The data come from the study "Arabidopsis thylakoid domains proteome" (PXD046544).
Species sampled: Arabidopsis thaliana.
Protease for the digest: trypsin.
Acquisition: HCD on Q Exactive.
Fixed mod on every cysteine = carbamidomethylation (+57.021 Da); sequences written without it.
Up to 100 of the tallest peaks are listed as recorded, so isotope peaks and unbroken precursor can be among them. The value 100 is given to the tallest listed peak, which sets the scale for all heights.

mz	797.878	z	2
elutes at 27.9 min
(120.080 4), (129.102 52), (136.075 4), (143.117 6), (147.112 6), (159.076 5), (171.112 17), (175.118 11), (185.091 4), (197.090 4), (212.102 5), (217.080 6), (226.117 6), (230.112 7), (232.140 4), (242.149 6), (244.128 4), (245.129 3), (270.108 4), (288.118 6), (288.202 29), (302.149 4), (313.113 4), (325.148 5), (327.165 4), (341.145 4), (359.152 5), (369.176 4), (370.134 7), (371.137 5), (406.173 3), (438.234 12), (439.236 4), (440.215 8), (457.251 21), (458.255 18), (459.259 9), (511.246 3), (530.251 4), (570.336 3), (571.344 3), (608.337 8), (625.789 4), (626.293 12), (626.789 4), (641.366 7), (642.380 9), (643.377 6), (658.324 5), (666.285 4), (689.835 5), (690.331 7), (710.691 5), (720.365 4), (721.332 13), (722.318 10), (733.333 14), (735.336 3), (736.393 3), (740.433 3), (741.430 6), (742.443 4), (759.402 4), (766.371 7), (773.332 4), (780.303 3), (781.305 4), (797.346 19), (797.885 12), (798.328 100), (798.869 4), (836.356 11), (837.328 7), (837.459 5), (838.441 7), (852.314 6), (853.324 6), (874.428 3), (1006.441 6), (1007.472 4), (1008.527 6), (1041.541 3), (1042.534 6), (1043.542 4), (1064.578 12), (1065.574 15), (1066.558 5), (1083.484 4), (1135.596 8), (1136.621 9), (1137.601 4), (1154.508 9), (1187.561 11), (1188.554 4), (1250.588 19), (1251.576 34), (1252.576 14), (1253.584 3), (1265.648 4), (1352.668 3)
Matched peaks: y1+ 175.12; y2+ 288.20; y6+ 722.32; y7+ 836.36; y9+ 1006.44; y11+ 1250.59; y11++ 625.79; y12++ 689.84; b2+ 217.08; b7+ 759.40; b3-H2O+ 327.17; immonium F 120.08; y12++ iso1 690.33
Leading candidate: TDKPFGINGS(+27.99)M(+15.99)DLR (0.85)
Modified residues: formylation on S10 and oxidation on M11
Backbone bonds with an ion: 7 of 13
Order not shown by the fragments: T1-D2, P4-F5, G6-I7, G9-D12